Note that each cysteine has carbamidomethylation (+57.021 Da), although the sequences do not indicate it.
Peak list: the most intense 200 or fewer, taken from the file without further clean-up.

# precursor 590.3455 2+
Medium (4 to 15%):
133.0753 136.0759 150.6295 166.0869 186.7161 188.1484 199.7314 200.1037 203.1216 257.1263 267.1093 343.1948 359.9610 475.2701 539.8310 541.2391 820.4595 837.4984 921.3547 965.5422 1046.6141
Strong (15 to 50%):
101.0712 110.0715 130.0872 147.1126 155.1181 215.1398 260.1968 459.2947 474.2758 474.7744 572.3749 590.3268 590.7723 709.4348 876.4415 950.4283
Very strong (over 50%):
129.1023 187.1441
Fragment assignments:
mz,ion
147.1126,y1
260.1968,y2
459.2947,y4
572.3749,y5
709.4348,y6
837.4984,y7
965.5422,y8
539.8310,y9(2+)
215.1398,b2
343.1948,b3
129.1023,y1-18
130.0872,y1-17
820.4595,y7-17
187.1441,a2
200.1037,internal AQ
257.1263,internal QQ
101.0712,imm. Q
110.0715,imm. H
188.1484,a2 iso1
Proposed peptide: TLQQHIAQLK
Probability: 0.99
Alternatives: nothing close
PTMs: none | Precursor error: -0.6 ppm | Share of listed intensity explained: 63% | Residues whose order the peaks leave open: A7-Q8

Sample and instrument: Digestion enzyme: trypsin. Data were collected with HCD fragmentation on Q Exactive.